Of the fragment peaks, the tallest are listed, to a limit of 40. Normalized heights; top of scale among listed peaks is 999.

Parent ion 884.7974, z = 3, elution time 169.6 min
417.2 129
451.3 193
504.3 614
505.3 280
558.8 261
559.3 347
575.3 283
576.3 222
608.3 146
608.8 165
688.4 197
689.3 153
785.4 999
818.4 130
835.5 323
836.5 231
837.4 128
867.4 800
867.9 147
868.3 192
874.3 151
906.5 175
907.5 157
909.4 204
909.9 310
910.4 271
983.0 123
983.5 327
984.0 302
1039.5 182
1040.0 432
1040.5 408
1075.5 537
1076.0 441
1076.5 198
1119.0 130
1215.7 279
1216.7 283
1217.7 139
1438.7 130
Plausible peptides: {"[+304.2071]-NSAQIANLVSEDEAAFLASLER": 0.90}
Molecular formula: C108[13C]7H187N29[15N]2O40
Mass error: -0.9 ppm
From protein: Alanine--tRNA ligase, mitochondrial (AARS2, Q5JTZ9)
Residues: 393-414
Organism: Homo sapiens
Stretches of unproven order: N1-I5, A6-V9, S10-A14, L20-R22
Labelled peaks:
417.2 → y3
504.3 → y4
505.3 → y4 iso1
559.3 → b3-18
575.3 → y5
688.4 → y6
818.4 → b5
835.5 → y7
874.3 → b14^2
906.5 → y8
909.9 → b15^2
983.5 → b16^2
1039.5 → b17^2
1075.5 → b18^2
1119.0 → b19^2
1215.7 → b9

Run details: The sample material stems from Homo sapiens. Ramos cells treated with competitors (50 µM, 3 h) then alkyne probes (10 µM, 1 h); lysate click-conjugated to biotin-azide, streptavidin-enriched, on-bead trypsin digest, TMT labelled, fractionated; C18 nanoLC, Orbitrap MS3-based TMT quantification. Recorded for this sample: strain: Ramos; material: cells; extract: streptavidin enrichment of probe-labelled proteins (protein-directed ABPP); method: TMT multiplex, MS3, Orbitrap; multiplexed conditions: DMSO or competitors FWG-1A, FWG-1B, FWG-2A, FWG-2B (50 µM, 3 h) followed by alkyne probes FWG-3A, FWG-3B, FWG-4A, FWG-4B (10 µM, 1 h); fraction: 06. The protein sample was treated with trypsin for digestion. Method used for fragmentation: CID. Fragment tolerance: 0.5 m/z.